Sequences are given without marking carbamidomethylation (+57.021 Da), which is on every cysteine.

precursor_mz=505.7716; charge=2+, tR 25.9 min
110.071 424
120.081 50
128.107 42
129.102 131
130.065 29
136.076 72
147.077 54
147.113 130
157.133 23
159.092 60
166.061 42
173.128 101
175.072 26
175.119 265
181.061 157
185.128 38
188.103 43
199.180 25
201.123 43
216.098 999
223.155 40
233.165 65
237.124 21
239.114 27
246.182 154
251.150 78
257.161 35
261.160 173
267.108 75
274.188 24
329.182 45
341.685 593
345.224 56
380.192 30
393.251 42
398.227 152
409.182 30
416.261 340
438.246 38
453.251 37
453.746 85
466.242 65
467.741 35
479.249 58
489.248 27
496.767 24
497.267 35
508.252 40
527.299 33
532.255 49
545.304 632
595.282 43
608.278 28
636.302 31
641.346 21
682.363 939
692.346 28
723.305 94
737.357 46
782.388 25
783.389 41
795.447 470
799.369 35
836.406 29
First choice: SQIHEAAVR, probability 0.99
Chemical formula: C42H71N15O14
Explained intensity: 73%
Bonds covered: 7 of 8
Protein: Myoferlin (MYOF, Q9NZM1)
Residues: 731-739
Taxon: Homo sapiens
Observed mass: 1009.529 Da
Cleavage: one end was not made by the enzyme
Stretches of unproven order: S1-Q2
Peak identities: 110.07 -> imm(H), 175.12 -> y1+, 188.10 -> a2+, 216.10 -> b2+, 223.16 -> int(IH-CO), 239.11 -> int(HE-CO), 251.15 -> int(IH), 257.16 -> y2-NH3+, 267.11 -> int(HE), 274.19 -> y2+, 329.18 -> b3+, 341.69 -> y6++, 345.22 -> y3+, 380.19 -> int(IHE), 398.23 -> y7++, 409.18 -> int(HEAA), 416.26 -> y4+, 438.25 -> a4+, 453.25 -> y8-H2O++, 453.75 -> y8-NH3++, 466.24 -> b4+, 496.77 -> precursor-H2O++, 508.25 -> int(QIHE), 545.30 -> y5+, 595.28 -> b5+, 682.36 -> y6+, 737.36 -> b7+, 795.45 -> y7+

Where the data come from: The material is from Homo sapiens. Conditions of this sample: strain: ARPE-19; material: late endosomes; genotype: wild type. The digestion used trypsin. The mass spectrometer used for acquisition was Q Exactive HF.